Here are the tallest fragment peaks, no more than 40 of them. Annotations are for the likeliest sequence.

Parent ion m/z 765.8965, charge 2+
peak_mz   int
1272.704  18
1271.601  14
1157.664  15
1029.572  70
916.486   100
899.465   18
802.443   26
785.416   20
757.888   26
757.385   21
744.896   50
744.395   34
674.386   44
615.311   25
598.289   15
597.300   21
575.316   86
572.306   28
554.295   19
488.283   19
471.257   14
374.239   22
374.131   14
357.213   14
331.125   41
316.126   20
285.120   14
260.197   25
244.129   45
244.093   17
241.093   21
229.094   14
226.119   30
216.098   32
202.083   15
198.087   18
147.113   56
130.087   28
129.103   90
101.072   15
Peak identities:
y(1): 147.113
y(2): 260.197
y(3): 374.239
y(4): 488.283
y(5): 575.316
y(6): 674.386
y(7): 802.443
y(8): 916.486
y(9): 1029.572
y(10): 1157.664
y(11): 1272.704
b(3): 374.131
b(5): 615.311
b(11): 1271.601
y(1)-H2O: 129.103
y(1)-NH3: 130.087
y(3)-NH3: 357.213
y(4)-NH3: 471.257
y(7)-NH3: 785.416
y(8)-NH3: 899.465
b(2)-H2O: 241.093
b(5)-H2O: 597.300
b(5)-NH3: 598.289
p-NH3 2+: 757.385
internal-SN: 202.083
internal-QD-CO: 216.098
internal-NN: 229.094
internal-QD: 244.093
internal-DK: 244.129
internal-SNN: 316.126
imm Q: 101.072
p-NH3 2+ M+1: 757.888
Best candidate: [Carbamyl]-SQDKLNQVSNNIK
Match probability: 90%
Modified residues: carbamylation on the N-terminus; Theoretical neutral mass: 1529.7798 Da; Share of listed intensity explained: 81%; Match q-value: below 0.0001; Protein: Very-long-chain 3-oxoacyl-CoA reductase (Hsd17b12, O70503); Protein's organism: Mus musculus; Stretches of unproven order: S1-Q2

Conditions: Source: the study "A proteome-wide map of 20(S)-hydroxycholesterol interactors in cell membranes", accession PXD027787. Biological source: Mus musculus. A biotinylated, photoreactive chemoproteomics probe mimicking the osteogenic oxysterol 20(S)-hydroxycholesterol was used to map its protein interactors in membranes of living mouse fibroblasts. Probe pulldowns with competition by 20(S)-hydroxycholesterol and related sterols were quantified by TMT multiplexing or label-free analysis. The sample: strain: NIH3T3; material: cell lysate; extract: biotinylated 20(S)-hydroxycholesterol probe pulldown. Proteins were cut into peptides with trypsin. Precursor fragmentation: HCD.